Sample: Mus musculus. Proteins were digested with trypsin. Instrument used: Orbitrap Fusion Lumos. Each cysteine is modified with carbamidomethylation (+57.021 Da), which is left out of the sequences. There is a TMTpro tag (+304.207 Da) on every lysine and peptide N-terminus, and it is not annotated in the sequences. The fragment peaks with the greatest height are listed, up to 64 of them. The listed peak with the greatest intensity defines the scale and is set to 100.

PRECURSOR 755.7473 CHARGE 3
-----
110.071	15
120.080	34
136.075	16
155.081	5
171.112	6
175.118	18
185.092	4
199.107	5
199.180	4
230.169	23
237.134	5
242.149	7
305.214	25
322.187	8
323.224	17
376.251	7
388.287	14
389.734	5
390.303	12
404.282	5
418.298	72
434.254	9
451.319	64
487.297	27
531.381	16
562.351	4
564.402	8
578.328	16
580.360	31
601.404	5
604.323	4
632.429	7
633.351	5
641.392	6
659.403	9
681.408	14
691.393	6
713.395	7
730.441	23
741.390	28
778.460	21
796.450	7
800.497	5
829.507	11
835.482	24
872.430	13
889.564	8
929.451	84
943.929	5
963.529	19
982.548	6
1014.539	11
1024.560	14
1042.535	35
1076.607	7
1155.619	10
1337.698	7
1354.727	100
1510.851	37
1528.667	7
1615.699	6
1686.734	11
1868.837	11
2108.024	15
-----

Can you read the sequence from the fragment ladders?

The precursor is at m/z 755.7473, its charge is 3+, and its neutral mass is 2264.220 Da.

Stepping through the y ions from the C-terminus, beginning from water plus a proton (19.018):
y1 451.319: +432.301 = K(+304.21)
y2 580.360: +129.041 = E
y3 681.408: +101.048 = T
y4 778.460: +97.052 = P
y5 835.482: +57.022 = G
y6 982.548: +147.066 = F
What remains between the final y ion and the whole peptide (MH+)? 1282.68 = an unresolved gap

Reading the b ions from the N-terminus, with a proton (1.007) as the start:
b1 418.298: +417.291 = L/I with the terminal +304.21
b2 578.328: +160.030 = C(+57.02)
b3 741.390: +163.062 = Y
b4 872.430: +131.040 = M
b5 929.451: +57.021 = G
b6 1042.535: +113.084 = L/I
b7 1155.619: +113.084 = L/I

Given the precursor mass, the b ion at 1155.619 and the y ion at 982.548 break bonds that are 128.07 apart: Q

Match: LCYMGLLQFGPTEK, calculated mass 2264.219 Da. These steps cannot tell L from I.

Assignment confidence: 0.99
Fragment matches:
y1 +K: 451.319
y2 +E: 580.360
y3 +T: 681.408
y4 +P: 778.460
y4++: 389.734
y5 +G: 835.482
y6 +F: 982.548
b1 +L: 418.298
b2 +C: 578.328
b3 +Y: 741.390
b4 +M: 872.430
b5 +G: 929.451
b6 +L: 1042.535
b7 +L: 1155.619
y2-H2O: 562.351
a1: 390.303
a3: 713.395
a6: 1014.539
internal-GP: 155.081
internal-GL: 171.112
internal-PT: 199.107
internal-LQ: 242.149
immonium F: 120.080
immonium Y: 136.075
whole tag: 305.214